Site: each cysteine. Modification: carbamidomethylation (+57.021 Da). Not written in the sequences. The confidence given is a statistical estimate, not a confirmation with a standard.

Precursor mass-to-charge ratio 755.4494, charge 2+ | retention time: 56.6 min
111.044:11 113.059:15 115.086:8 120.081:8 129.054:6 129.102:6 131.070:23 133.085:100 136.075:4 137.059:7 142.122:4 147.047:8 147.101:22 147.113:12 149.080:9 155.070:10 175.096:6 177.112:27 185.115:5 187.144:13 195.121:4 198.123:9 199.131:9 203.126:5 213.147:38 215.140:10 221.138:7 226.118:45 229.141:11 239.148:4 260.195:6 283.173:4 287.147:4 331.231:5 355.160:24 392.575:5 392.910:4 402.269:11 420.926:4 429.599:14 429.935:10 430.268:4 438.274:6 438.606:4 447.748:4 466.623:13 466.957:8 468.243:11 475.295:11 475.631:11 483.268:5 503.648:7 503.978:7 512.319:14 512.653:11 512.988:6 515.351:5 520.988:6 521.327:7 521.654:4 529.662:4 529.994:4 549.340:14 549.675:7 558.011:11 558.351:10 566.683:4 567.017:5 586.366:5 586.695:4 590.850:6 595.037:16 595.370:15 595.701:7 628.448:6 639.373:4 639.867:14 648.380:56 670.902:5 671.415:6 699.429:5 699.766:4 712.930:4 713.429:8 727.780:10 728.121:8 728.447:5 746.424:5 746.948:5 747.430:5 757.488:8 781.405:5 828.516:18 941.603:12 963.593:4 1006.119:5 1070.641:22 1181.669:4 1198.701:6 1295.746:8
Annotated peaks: 147.113: y1 +K; 260.195: y2 +I; 331.231: y3 +A; 402.269: y4 +A; 515.351: y5 +I; 628.448: y6 +L; 757.488: y7 +E; 828.516: y8 +A; 941.603: y9 +L; 1070.641: y10 +E; 1198.701: y11 +Q; 1295.746: y12 +P; 648.380: y12(2+); 215.140: b2 +LT; 129.102: y1-H2O; 1181.669: y11-NH3; 590.850: y11-H2O(2+); 639.373: y12-H2O(2+); 639.867: y12-NH3(2+); 187.144: a2; 355.160: int PQE; 468.243: int PQEL
Proposed peptide: LTPQELAELIAAIK [almost certain]
Modified residues: none
Calculated mass: 1508.8814 Da
Explained intensity: 26%
Cleavages seen: 12 of 13
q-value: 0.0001
Protein's organism: Arabidopsis thaliana
Order taken from the database: L1-T2

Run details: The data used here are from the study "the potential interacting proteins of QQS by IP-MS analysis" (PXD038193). The origin of the sample is Arabidopsis thaliana. Recorded for this sample: material: anthers; time: flower stage 12-15; genotype: QQS overexpression (35S:QQS-GFP); extract: anti-GFP immunoprecipitation. Digestion protease: trypsin. These are HCD spectra acquired on LTQ.